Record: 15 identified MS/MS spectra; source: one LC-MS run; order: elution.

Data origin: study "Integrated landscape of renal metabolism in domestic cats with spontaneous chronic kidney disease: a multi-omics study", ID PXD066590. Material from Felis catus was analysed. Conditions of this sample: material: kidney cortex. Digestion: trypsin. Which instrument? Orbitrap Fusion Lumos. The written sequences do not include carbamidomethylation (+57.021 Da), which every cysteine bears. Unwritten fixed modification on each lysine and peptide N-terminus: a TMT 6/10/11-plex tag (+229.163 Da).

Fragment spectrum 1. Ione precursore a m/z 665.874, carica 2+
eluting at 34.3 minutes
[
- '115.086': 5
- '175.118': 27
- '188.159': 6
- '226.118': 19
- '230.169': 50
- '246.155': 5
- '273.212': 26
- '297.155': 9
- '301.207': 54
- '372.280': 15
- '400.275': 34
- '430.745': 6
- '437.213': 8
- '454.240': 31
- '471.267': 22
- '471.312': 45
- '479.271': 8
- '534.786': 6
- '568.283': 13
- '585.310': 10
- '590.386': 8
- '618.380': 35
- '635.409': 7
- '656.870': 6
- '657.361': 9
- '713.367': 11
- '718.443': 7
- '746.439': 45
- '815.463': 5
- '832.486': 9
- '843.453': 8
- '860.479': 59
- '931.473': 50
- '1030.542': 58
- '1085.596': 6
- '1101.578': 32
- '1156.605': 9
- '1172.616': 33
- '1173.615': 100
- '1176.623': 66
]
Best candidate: AVAFQNPQAR
Confidence: high, 99%
Monoisotopic mass: 1329.7356 Da
Share of listed intensity explained: 70%
From protein: Ubiquinol-cytochrome c reductase core protein 2 (UQCRC2, A0ABI7YQ76)
Location: 163-172
Neutral mass: 1329.733 Da
Ions assigned:
m/z 175.118: y1
m/z 246.155: y2
m/z 471.267: y4
m/z 585.310: y5
m/z 713.367: y6
m/z 931.473: y8
m/z 1030.542: y9
m/z 301.207: b1
m/z 400.275: b2
m/z 471.312: b3
m/z 618.380: b4
m/z 746.439: b5
m/z 860.479: b6
m/z 1085.596: b8
m/z 454.240: y4-NH3
m/z 568.283: y5-NH3
m/z 843.453: b6-NH3
m/z 273.212: a1
m/z 372.280: a2
m/z 590.386: a4
m/z 718.443: a5
m/z 832.486: a6
m/z 656.870: p-H2O^2
m/z 657.361: p-NH3^2
m/z 226.118: int(PQ)
m/z 297.155: int(PQA)
m/z 230.169: intact tag

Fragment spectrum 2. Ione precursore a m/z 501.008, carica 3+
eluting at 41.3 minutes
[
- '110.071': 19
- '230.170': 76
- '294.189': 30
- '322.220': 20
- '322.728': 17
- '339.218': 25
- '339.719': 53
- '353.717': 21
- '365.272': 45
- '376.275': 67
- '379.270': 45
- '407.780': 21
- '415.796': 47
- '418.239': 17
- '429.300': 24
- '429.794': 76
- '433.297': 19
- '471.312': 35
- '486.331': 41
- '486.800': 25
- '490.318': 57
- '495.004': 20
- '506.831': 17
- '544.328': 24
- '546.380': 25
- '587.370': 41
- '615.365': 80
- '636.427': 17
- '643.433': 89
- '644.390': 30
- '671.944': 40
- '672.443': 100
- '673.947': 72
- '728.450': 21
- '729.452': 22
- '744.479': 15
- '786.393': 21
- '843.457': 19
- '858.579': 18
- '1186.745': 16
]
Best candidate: KGLTPGLK
Confidence: high, 99%
Monoisotopic mass: 1500.0008 Da
Share of listed intensity explained: 33%
From protein: Long-chain-fatty-acid--CoA ligase (ACSL5, A0ABI7W132)
Location: 253-260
Neutral mass: 1500.002 Da
Ions assigned:
m/z 376.275: y1
m/z 546.380: y3
m/z 643.433: y4
m/z 322.220: y4^2
m/z 744.479: y5
m/z 322.728: b2^2
m/z 379.270: b3^2
m/z 858.579: b4
m/z 429.794: b4^2
m/z 506.831: b6^2
m/z 495.004: p-H2O^3
m/z 230.170: intact tag
Looks chimeric with: NVTAIQGPGGK, 3+, precursor 500.64. Ions: y2 433.297, y3 490.318, b3 544.328, y4 587.370, b4 615.365, y5 644.390, b5 728.450

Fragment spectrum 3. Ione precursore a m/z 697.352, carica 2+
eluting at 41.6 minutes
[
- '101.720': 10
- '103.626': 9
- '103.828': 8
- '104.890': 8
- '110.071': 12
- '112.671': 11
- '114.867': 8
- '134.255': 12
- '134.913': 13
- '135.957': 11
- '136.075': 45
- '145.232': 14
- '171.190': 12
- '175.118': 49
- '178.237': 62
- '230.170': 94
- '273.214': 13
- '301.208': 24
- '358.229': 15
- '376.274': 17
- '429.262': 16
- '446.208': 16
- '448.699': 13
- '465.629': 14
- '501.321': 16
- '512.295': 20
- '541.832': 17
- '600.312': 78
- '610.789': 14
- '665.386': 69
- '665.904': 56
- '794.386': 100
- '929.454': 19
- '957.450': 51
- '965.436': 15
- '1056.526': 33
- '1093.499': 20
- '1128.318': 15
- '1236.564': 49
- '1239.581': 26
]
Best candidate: AQSYDYVYR
Confidence: high, 99%
Monoisotopic mass: 1392.6877 Da
Share of listed intensity explained: 50%
From protein: Acetoacetyl-CoA synthetase (AACS, A0ABI8A6Q5)
Location: 416-424
Neutral mass: 1392.689 Da
Ions assigned:
m/z 175.118: y1
m/z 600.312: y4
m/z 965.436: y7
m/z 1093.499: y8
m/z 301.208: b1
m/z 429.262: b2
m/z 794.386: b5
m/z 957.450: b6
m/z 1056.526: b7
m/z 273.214: a1
m/z 929.454: a6
m/z 136.075: Imm-Y
m/z 230.170: intact tag

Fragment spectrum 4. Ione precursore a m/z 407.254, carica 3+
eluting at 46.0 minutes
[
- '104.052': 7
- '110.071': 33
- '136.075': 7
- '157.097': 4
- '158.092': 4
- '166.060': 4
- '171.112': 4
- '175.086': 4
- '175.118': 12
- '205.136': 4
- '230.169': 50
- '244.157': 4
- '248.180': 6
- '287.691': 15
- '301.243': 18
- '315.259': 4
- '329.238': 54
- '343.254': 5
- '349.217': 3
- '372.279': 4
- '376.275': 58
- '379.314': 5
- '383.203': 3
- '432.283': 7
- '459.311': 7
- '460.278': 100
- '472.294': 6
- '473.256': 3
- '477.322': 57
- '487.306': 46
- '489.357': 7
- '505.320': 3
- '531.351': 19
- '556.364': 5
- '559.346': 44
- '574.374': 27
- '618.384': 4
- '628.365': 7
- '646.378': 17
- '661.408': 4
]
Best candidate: VMVSPTK
Confidence: high, 99%
Monoisotopic mass: 1218.7412 Da
Share of listed intensity explained: 74%
From protein: Nucleolin (NCL, A0ABI7ZIZ4)
Location: 103-109
Neutral mass: 1218.740 Da
Ions assigned:
m/z 376.275: y1
m/z 477.322: y2
m/z 574.374: y3
m/z 287.691: y3^2
m/z 661.408: y4
m/z 329.238: b1
m/z 460.278: b2
m/z 559.346: b3
m/z 646.378: b4
m/z 459.311: y2-H2O
m/z 556.364: y3-H2O
m/z 628.365: b4-H2O
m/z 301.243: a1
m/z 432.283: a2
m/z 531.351: a3
m/z 618.384: a4
m/z 104.052: Imm-M
m/z 230.169: intact tag

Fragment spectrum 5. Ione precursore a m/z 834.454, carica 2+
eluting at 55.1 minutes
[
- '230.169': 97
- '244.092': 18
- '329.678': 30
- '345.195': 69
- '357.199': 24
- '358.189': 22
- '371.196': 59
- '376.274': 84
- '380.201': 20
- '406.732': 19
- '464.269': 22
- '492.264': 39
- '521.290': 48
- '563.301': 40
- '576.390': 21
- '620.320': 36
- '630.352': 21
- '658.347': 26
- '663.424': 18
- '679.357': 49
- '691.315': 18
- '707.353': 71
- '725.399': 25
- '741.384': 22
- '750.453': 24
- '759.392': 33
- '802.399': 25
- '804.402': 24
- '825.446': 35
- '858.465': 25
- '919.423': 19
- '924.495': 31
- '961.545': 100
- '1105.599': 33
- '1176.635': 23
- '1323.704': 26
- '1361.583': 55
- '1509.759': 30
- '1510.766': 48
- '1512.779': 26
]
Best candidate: DFAGSPNSSSLK
Confidence: high, 99%
Monoisotopic mass: 1666.8932 Da
Share of listed intensity explained: 56%
From protein: Calpastatin (CAST, A0ABI7WUM1)
Location: 603-614
Neutral mass: 1666.893 Da
Ions assigned:
m/z 376.274: y1
m/z 576.390: y3
m/z 663.424: y4
m/z 750.453: y5
m/z 961.545: y7
m/z 1105.599: y9
m/z 1176.635: y10
m/z 1323.704: y11
m/z 345.195: b1
m/z 492.264: b2
m/z 563.301: b3
m/z 620.320: b4
m/z 707.353: b5
m/z 804.402: b6
m/z 464.269: a2
m/z 679.357: a5
m/z 825.446: p-H2O^2
m/z 230.169: intact tag

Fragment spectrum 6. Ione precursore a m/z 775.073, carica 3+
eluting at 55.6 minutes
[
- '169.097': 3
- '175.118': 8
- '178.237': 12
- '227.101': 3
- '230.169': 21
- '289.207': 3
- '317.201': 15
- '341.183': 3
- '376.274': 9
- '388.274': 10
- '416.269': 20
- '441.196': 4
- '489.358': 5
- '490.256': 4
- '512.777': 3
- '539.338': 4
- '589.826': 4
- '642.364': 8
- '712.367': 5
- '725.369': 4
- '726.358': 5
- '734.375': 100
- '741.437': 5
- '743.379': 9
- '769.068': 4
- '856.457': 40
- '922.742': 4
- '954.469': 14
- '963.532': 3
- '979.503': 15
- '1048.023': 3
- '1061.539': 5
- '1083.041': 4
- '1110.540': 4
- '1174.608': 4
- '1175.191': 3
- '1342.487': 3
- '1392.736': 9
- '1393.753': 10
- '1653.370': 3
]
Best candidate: SVPEVDPAATMPRPQSQQR
Confidence: fairly high, 90%
Monoisotopic mass: 2322.1953 Da
Share of listed intensity explained: 75%
From protein: Target of myb1 like 2 membrane trafficking protein (TOM1L2, A0ABI8AER0)
Location: 168-186
Neutral mass: 2322.197 Da
Ions assigned:
m/z 175.118: y1
m/z 743.379: y6
m/z 734.375: y13^2
m/z 954.469: y17^2
m/z 317.201: b1
m/z 416.269: b2
m/z 642.364: b4
m/z 741.437: b5
m/z 856.457: b6
m/z 725.369: y6-H2O
m/z 979.503: y8-NH3
m/z 490.256: y8-NH3^2
m/z 1110.540: y9-NH3
m/z 289.207: a1
m/z 388.274: a2
m/z 769.068: p-H2O^3
m/z 169.097: int(PA)
m/z 227.101: int(PE)
m/z 341.183: int(PAAT)
m/z 441.196: int(PEVD)
m/z 230.169: intact tag

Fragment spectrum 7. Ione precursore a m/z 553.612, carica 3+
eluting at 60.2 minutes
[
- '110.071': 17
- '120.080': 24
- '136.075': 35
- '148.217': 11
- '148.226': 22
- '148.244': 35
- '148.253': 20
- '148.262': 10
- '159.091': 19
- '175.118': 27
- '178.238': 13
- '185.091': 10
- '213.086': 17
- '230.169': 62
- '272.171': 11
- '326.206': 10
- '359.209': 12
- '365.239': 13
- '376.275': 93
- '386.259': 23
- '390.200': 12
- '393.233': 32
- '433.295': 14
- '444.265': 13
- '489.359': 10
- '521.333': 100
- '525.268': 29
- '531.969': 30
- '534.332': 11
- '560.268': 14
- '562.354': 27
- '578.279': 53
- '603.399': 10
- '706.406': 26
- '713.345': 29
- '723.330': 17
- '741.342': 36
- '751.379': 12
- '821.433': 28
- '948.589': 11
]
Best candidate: CTSYPDGSWK
Confidence: high, 99%
Monoisotopic mass: 1657.8176 Da
Share of listed intensity explained: 45%
From protein: Thrombospondin 1 (THBS1, A0ABI7YQD1)
Location: 562-571
Neutral mass: 1657.814 Da
Ions assigned:
m/z 376.275: y1
m/z 562.354: y2
m/z 706.406: y4
m/z 821.433: y5
m/z 390.200: b1
m/z 578.279: b3
m/z 741.342: b4
m/z 560.268: b3-H2O
m/z 723.330: b4-H2O
m/z 713.345: a4
m/z 136.075: Imm-Y
m/z 159.091: Imm-W
m/z 230.169: intact tag

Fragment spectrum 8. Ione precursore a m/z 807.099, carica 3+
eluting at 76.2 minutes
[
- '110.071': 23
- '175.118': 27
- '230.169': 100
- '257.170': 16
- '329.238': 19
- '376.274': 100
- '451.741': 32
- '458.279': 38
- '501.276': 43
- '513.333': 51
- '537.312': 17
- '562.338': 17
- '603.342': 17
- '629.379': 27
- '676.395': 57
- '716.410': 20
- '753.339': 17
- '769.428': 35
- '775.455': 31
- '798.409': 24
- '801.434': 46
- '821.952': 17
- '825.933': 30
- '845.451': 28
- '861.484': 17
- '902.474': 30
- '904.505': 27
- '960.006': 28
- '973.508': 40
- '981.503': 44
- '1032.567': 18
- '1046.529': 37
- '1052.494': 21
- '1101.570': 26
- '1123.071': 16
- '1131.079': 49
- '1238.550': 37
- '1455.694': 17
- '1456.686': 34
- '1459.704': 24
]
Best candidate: VEPVDASGTEKAFEPATGR
Confidence: fairly high, 90%
Monoisotopic mass: 2418.2796 Da
Share of listed intensity explained: 31%
From protein: Aldehyde dehydrogenase domain-containing protein (ALDH9A1, A0ABI7W1L9)
Location: 44-62
Neutral mass: 2418.275 Da
Ions assigned:
m/z 175.118: y1
m/z 501.276: y5
m/z 603.342: y9^2
m/z 825.933: y14^2
m/z 981.503: y17^2
m/z 329.238: b1
m/z 458.279: b2
m/z 769.428: b5
m/z 821.952: b12^2
m/z 960.006: b14^2
m/z 230.169: intact tag
Looks chimeric with: AIGSASEGAQSSLQEVYHK, 3+, precursor 807.43. Ions: y1 376.274, y2 513.333, b5 629.379, y3 676.395, b6 716.410, b7 845.451, b8 902.474, y5 904.505, b9 973.508, y6 1032.567, b10 1101.570

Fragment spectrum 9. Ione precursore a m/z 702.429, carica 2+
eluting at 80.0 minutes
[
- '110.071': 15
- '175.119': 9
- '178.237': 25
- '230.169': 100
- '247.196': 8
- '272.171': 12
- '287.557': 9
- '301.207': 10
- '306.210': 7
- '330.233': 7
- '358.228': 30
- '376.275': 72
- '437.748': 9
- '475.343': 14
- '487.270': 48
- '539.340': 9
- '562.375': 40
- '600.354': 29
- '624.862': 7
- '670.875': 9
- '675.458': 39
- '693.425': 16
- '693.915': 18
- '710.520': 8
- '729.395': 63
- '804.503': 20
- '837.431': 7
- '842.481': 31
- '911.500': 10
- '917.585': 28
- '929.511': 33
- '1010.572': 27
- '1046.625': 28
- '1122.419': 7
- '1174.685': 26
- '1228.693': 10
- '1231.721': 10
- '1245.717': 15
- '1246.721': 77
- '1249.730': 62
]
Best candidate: QELELSVK
Confidence: high, 99%
Monoisotopic mass: 1402.8437 Da
Share of listed intensity explained: 65%
From protein: UTP--glucose-1-phosphate uridylyltransferase (UGP2, A0ABI7VS35)
Location: 26-33
Neutral mass: 1402.843 Da
Ions assigned:
m/z 376.275: y1
m/z 475.343: y2
m/z 562.375: y3
m/z 675.458: y4
m/z 804.503: y5
m/z 917.585: y6
m/z 1046.625: y7
m/z 358.228: b1
m/z 487.270: b2
m/z 600.354: b3
m/z 729.395: b4
m/z 842.481: b5
m/z 929.511: b6
m/z 911.500: b6-H2O
m/z 1010.572: b7-H2O
m/z 330.233: a1
m/z 693.425: p-H2O^2
m/z 693.915: p-NH3^2
m/z 230.169: intact tag

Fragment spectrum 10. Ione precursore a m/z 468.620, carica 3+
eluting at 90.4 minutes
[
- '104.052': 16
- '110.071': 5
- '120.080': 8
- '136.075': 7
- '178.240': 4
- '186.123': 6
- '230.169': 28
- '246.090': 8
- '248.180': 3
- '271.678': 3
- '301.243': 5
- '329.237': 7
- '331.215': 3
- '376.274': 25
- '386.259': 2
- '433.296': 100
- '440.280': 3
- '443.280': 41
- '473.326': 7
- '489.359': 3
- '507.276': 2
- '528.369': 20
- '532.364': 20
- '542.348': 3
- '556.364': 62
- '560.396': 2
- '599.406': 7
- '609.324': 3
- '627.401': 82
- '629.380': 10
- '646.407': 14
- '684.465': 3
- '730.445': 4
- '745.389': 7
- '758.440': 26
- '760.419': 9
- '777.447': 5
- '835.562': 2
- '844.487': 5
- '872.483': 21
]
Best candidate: VNLAMNVGK
Confidence: high, 99%
Monoisotopic mass: 1402.8372 Da
Share of listed intensity explained: 87%
From protein: Pyruvate kinase PKM (PKM, P11979)
Location: 490-498
Neutral mass: 1402.838 Da
Ions assigned:
m/z 376.274: y1
m/z 433.296: y2
m/z 532.364: y3
m/z 646.407: y4
m/z 777.447: y5
m/z 329.237: b1
m/z 443.280: b2
m/z 556.364: b3
m/z 627.401: b4
m/z 758.440: b5
m/z 872.483: b6
m/z 629.380: y4-NH3
m/z 760.419: y5-NH3
m/z 301.243: a1
m/z 528.369: a3
m/z 599.406: a4
m/z 730.445: a5
m/z 844.487: a6
m/z 246.090: int(MN)
m/z 104.052: Imm-M
m/z 230.169: intact tag

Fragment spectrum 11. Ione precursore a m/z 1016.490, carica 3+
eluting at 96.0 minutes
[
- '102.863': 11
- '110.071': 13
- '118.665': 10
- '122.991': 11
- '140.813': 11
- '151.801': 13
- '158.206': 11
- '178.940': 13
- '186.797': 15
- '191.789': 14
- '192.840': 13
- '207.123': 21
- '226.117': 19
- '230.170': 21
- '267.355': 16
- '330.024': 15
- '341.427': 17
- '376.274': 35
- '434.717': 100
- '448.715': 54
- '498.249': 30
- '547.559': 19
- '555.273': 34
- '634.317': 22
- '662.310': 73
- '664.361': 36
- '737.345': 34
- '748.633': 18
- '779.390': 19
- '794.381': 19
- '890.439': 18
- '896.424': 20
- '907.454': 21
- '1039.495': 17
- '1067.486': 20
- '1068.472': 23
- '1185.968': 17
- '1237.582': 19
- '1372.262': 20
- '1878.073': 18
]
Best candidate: QGSCPHVNTDFPQLGLCQDQCK
Confidence: fairly high, 90%
Monoisotopic mass: 3046.4465 Da
Share of listed intensity explained: 47%
From protein: WAP four-disulfide core domain protein 2 (WFDC2, A0ABI8A4Y9)
Location: 122-143
Neutral mass: 3046.448 Da
Ions assigned:
m/z 376.274: y1
m/z 664.361: y3
m/z 779.390: y4
m/z 907.454: y5
m/z 1067.486: y6
m/z 1237.582: y8
m/z 662.310: b4
m/z 896.424: b6
m/z 448.715: b6^2
m/z 498.249: b7^2
m/z 555.273: b8^2
m/z 634.317: a4
m/z 226.117: int(PQ)
m/z 110.071: Imm-H
m/z 230.170: intact tag

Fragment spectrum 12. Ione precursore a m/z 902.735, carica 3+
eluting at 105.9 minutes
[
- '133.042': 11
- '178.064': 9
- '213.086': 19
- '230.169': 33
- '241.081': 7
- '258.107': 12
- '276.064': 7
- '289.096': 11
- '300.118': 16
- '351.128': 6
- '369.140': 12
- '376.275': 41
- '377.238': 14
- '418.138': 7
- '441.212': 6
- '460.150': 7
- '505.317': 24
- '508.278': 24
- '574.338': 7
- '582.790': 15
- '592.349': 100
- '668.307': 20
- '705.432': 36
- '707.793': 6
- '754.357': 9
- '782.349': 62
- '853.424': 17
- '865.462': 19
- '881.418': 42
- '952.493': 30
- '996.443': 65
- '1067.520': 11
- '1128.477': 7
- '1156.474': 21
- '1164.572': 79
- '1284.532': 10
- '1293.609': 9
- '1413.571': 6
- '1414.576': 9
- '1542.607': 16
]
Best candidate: FMCNVDCQEEPDSCISEK
Confidence: high, 99%
Monoisotopic mass: 2705.1847 Da
Share of listed intensity explained: 95%
From protein: Alpha-galactosidase (GLA, A0ABI7Y955)
Location: 55-72
Neutral mass: 2705.183 Da
Ions assigned:
m/z 376.275: y1
m/z 505.317: y2
m/z 592.349: y3
m/z 705.432: y4
m/z 865.462: y5
m/z 952.493: y6
m/z 1067.520: y7
m/z 1164.572: y8
m/z 582.790: y8^2
m/z 1293.609: y9
m/z 377.238: b1
m/z 508.278: b2
m/z 668.307: b3
m/z 782.349: b4
m/z 881.418: b5
m/z 996.443: b6
m/z 1156.474: b7
m/z 1284.532: b8
m/z 1413.571: b9
m/z 1542.607: b10
m/z 574.338: y3-H2O
m/z 754.357: a4
m/z 853.424: a5
m/z 1128.477: a7
m/z 213.086: int(PD)
m/z 258.107: int(QE)
m/z 276.064: int(DC)
m/z 289.096: int(CQ)
m/z 300.118: int(PDS)
m/z 418.138: int(CQE)
m/z 460.150: int(PDSC)
m/z 133.042: Imm-C(cam)
m/z 230.169: intact tag
m/z 1414.576: b9+i

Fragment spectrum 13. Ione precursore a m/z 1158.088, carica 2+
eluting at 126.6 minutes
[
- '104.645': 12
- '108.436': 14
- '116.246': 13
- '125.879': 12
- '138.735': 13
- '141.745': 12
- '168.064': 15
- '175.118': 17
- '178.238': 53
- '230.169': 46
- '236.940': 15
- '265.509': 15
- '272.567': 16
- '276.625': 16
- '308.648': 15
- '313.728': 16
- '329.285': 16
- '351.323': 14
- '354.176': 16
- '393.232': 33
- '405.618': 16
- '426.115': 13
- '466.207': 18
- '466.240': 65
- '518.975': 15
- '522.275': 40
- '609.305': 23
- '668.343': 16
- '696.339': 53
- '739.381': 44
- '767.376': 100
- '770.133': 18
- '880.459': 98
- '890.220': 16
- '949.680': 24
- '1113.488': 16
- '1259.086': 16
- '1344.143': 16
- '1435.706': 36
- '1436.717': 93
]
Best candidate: YESSALPAGQLTSLSDYAGR
Confidence: fairly high, 90%
Monoisotopic mass: 2314.1644 Da
Share of listed intensity explained: 53%
From protein: Histidine kinase/HSP90-like ATPase domain-containing protein (TRAP1, A0ABI7WSF0)
Location: 484-503
Neutral mass: 2314.161 Da
Ions assigned:
m/z 175.118: y1
m/z 466.240: y4
m/z 1435.706: y14
m/z 393.232: b1
m/z 522.275: b2
m/z 609.305: b3
m/z 696.339: b4
m/z 767.376: b5
m/z 880.459: b6
m/z 668.343: a4
m/z 739.381: a5
m/z 354.176: int(PAGQ)
m/z 230.169: intact tag

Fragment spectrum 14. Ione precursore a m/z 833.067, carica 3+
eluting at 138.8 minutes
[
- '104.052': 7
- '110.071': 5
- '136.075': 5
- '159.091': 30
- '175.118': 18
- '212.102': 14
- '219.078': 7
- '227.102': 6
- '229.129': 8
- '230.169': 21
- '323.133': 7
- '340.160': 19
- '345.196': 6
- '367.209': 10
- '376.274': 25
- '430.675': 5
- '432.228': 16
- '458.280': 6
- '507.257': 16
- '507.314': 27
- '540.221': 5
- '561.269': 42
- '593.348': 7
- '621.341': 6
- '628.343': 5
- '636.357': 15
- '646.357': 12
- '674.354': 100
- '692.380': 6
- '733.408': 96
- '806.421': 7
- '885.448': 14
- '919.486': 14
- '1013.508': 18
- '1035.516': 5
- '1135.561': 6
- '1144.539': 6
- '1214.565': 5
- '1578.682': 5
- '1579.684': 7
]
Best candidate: SDELPNQMSMTDWPEMK
Confidence: high, 99%
Monoisotopic mass: 2496.1741 Da
Share of listed intensity explained: 81%
From protein: Alpha-methylacyl-CoA racemase (SLC45A2, A0ABI7Y157)
Location: 252-268
Neutral mass: 2496.179 Da
Ions assigned:
m/z 376.274: y1
m/z 507.314: y2
m/z 636.357: y3
m/z 733.408: y4
m/z 367.209: y4^2
m/z 919.486: y5
m/z 1135.561: y7
m/z 432.228: b2
m/z 561.269: b3
m/z 674.354: b4
m/z 885.448: b6
m/z 1013.508: b7
m/z 1144.539: b8
m/z 1578.682: b12
m/z 646.357: a4
m/z 212.102: int(PN)
m/z 219.078: int(MS)
m/z 227.102: int(PE)
m/z 340.160: int(PNQ)
m/z 104.052: Imm-M
m/z 159.091: Imm-W
m/z 230.169: intact tag
m/z 1579.684: b12+i

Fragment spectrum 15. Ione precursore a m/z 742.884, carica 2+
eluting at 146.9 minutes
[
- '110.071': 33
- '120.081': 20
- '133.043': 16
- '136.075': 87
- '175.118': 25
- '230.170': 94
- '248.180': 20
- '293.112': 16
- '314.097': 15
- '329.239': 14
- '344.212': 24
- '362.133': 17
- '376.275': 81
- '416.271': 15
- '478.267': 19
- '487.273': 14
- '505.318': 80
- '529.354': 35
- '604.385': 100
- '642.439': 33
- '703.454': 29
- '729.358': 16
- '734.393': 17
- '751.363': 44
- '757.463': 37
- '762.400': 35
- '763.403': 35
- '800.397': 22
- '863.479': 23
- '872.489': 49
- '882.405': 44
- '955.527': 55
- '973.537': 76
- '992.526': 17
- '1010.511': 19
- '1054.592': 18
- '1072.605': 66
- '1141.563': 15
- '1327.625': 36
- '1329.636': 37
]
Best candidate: NMFEMPFLAR
Confidence: fairly high, 90%
Monoisotopic mass: 1483.7519 Da
Share of listed intensity explained: 20%
From protein: Milk fat globule EGF and factor V/VIII domain containing (MFGE8, A0ABI7YUF9)
Location: 391-400
Neutral mass: 1483.753 Da
Ions assigned:
m/z 175.118: y1
m/z 734.393: y6
m/z 1010.511: y8
m/z 344.212: b1
m/z 751.363: b4
m/z 882.405: b5
m/z 120.081: Imm-F
m/z 230.170: intact tag